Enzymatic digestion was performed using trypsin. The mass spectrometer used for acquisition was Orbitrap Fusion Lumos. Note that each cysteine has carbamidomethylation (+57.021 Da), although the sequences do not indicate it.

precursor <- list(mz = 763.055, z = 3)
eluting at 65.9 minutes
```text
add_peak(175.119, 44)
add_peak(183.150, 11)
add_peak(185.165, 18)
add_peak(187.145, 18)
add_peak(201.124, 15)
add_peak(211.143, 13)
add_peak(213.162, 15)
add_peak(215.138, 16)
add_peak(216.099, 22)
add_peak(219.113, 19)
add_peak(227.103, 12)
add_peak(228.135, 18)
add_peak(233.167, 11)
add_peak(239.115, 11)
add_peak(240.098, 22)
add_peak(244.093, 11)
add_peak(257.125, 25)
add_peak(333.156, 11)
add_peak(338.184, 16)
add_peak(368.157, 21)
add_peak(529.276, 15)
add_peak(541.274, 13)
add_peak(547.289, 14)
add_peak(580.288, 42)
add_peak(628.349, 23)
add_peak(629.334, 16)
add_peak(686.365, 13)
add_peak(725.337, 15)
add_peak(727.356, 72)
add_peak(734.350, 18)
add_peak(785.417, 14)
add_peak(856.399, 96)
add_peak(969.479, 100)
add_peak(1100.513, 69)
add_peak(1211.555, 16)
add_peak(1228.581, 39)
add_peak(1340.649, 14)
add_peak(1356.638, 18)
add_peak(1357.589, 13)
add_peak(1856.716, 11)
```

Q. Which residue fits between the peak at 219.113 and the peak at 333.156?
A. Gap of 114.043 observed, consistent with residue mass 114.043 for asparagine (N).

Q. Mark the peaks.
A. 175.119 y1+ +R; 338.184 y2+ +Y; 580.288 y4+ +NQ; 727.356 y5+ +F; 856.399 y6+ +E; 969.479 y7+ +L; 1100.513 y8+ +M; 219.113 b2+ +FA; 333.156 b3+ +N; 547.289 b5+ +TL; 1211.555 y9-H2O+; 734.350 y11-H2O++; 529.276 b5-H2O+; 628.349 b6-H2O+; 629.334 b6-NH3+; 785.417 b8-NH3+; 185.165 LV-CO internal; 187.145 TL-CO internal; 213.162 LV internal; 215.138 TL internal; 216.099 NT internal; 228.135 VQ internal; 257.125 QQ internal

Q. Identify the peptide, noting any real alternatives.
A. FANTLVGVQQEMLEFNQYR
Estimated probability: 0.90

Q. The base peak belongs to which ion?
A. The ion at m/z 969.479 is y7+, corresponding to the last 7 residues (LEFNQYR), charge 1+.